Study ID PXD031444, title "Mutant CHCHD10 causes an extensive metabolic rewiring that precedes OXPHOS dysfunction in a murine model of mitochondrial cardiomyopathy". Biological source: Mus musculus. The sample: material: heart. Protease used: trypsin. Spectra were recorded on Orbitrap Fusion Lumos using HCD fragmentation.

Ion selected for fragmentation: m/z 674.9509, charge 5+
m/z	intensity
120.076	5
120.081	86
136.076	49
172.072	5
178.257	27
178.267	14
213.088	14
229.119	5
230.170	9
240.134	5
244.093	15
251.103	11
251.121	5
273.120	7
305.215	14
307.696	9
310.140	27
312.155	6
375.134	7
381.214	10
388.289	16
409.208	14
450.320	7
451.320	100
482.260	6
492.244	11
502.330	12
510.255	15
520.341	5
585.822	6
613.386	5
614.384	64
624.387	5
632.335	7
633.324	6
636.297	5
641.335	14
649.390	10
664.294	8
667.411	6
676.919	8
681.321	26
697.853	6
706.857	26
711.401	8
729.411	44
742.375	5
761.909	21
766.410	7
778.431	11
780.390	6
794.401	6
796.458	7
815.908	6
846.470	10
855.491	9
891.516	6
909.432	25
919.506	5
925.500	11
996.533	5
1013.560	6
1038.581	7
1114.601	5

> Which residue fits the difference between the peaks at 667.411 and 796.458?
The gap equals 129.047 and corresponds to glutamate (E), which has a residue mass of 129.043.

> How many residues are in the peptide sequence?
Its length is 24 residues.

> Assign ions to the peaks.
451.320: y1, 614.384: y2, 307.696: y2(2+), 729.411: y3, 1013.560: y6, 1114.601: y7, 761.909: y11(2+), 667.411: b3, 796.458: b4, 925.500: b5, 1038.581: b6, 641.335: b8(2+), 706.857: b9(2+), 780.390: b10(2+), 815.908: b11(2+), 711.401: y3-H2O, 996.533: y6-NH3, 632.335: b8-H2O(2+), 697.853: b9-H2O(2+), 172.072: int(GN), 213.088: int(PD), 229.119: int(ID), 244.093: int(DQ), 273.120: int(TGN), 310.140: int(PPD), 312.155: int(PDV), 375.134: int(DQM), 409.208: int(PPDV), 502.330: int(SK(+304.21)-H2O), 510.255: int(PPDVT), 520.341: int(SK(+304.21)), 778.431: int(SK(+304.21)EE), 120.081: Imm-F, 136.076: Imm-Y, 305.215: intact tag

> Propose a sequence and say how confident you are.
FSK(+304.21)EEIDQMFAAFPPDVTGNLDYK(+304.21)
Confidence: 99%

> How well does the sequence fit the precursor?
From the calculated m/z, 674.9490, an error of +2.8 ppm follows.

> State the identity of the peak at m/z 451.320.
m/z 451.320: y1, the last residue (K), charge 1+.

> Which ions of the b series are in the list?
b3, b4, b5, b6, b8, b9, b10 and b11.